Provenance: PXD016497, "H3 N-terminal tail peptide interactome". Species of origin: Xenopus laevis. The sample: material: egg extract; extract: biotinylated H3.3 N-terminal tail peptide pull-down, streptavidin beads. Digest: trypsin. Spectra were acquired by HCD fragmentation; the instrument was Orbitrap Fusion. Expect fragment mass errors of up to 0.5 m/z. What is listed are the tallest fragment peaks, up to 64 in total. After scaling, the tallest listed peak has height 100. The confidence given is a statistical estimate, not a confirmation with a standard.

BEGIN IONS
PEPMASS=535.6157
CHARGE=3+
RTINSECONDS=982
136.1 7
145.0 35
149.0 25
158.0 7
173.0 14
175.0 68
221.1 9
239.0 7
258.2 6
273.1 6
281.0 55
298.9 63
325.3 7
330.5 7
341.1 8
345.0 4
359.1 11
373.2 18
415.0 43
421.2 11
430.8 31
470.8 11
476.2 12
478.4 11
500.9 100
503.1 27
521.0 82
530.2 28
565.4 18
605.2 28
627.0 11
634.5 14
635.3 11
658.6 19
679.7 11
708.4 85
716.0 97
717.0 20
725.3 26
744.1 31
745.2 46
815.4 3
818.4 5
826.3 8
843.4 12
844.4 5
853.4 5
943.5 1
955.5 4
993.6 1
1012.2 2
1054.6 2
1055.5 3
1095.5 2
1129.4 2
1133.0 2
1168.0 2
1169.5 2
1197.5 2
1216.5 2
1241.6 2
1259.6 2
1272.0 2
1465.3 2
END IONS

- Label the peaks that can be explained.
    175.0 y1
  421.2 y3
  745.2 y6
  373.2 y6²⁺
  500.9 y8²⁺
  565.4 y9²⁺
  478.4 y11³⁺
  173.0 b2
  476.2 b4
  239.0 b4²⁺
  605.2 b5
  430.8 b7²⁺
  658.6 b11²⁺
  716.0 b12²⁺
  158.0 y1-NH3
  273.1 y2-NH3
  145.0 a2

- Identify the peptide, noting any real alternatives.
  TAFREVRPNIMDR
Probability: 99%
Next best: n/a

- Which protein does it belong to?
  Intracellular hyaluronan-binding protein 4.S (habp4.S, Q6NRY1), residues 127 to 139; the same sequence is also encoded elsewhere (other genes: 1).

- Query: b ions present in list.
  b2, b4, b5, b7, b11 and b12.

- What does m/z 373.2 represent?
  The ion at m/z 373.2 is y6²⁺, corresponding to the last 6 residues (PNIMDR), charge 2+.